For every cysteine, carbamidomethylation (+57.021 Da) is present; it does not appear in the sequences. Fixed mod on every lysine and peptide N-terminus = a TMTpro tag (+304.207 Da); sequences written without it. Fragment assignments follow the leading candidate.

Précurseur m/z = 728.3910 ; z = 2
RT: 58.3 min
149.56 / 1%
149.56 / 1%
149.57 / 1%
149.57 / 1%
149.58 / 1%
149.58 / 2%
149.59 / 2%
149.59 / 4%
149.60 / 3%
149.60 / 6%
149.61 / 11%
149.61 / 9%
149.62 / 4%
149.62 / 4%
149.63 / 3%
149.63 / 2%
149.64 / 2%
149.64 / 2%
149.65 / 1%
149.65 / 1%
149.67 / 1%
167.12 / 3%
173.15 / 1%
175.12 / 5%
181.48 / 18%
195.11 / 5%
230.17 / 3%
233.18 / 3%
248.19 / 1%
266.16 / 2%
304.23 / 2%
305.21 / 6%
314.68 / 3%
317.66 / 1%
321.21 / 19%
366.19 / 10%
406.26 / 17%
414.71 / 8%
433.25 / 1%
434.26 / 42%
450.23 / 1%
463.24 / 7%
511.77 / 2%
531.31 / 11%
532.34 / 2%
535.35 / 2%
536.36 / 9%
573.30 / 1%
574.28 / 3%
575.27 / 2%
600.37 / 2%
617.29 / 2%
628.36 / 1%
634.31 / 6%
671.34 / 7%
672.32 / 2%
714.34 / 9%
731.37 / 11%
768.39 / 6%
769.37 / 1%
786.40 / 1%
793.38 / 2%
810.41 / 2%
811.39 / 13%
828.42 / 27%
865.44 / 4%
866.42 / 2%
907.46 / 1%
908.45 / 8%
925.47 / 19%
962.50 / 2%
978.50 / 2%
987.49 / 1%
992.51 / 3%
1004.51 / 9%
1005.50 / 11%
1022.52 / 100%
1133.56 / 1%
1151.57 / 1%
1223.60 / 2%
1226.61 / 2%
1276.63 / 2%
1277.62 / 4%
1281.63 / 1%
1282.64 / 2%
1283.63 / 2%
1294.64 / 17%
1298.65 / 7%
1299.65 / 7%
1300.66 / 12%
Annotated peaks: {"y1 +R": 175.12, "y4 +SST": 450.23, "y6 +PS": 634.31, "y6++": 317.66, "y7 +P": 731.37, "y7++": 366.19, "y8 +P": 828.42, "y8++": 414.71, "y9 +P": 925.47, "y9++": 463.24, "y10 +P": 1022.52, "y10++": 511.77, "b1 +E": 434.26, "b2 +P": 531.31, "b3 +P": 628.36, "y6-NH3": 617.29, "y7-NH3": 714.34, "y8-H2O": 810.41, "y8-NH3": 811.39, "y9-H2O": 907.46, "y9-NH3": 908.45, "y10-H2O": 1004.51, "y10-NH3": 1005.50, "a1": 406.26, "a3": 600.37, "PP-CO internal": 167.12, "PP internal": 195.11, "PPPPPS internal": 573.30, "tag ion": 305.21}
Peptide call: EPPPPPSSSTR (0.99)
Modifications: only the fixed ones
Formula: C57[13C]7H103N15[15N]2O21
Error: -1.1 ppm
Bonds covered: 7 of 10
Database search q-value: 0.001
Source protein: Inositol polyphosphate 5-phosphatase OCRL (Ocrl, Q6NVF0)

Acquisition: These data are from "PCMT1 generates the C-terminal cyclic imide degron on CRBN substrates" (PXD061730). Species listed for the study: Homo sapiens and Mus musculus. Urea lysis, reduction and alkylation, methanol-chloroform precipitation, Lys-C/trypsin digestion, TMTpro 16-plex labelling, high-pH reverse-phase fractionation into 20 pooled fractions, LC-MS/MS on an Orbitrap Eclipse. Sample details: run type: fraction series; material: hippocampus; tmt channels: wild type and Crbn knockout mice (4 each); fraction: 10. The peptides result from digestion with trypsin. MS/MS on Orbitrap Eclipse, fragmentation by HCD.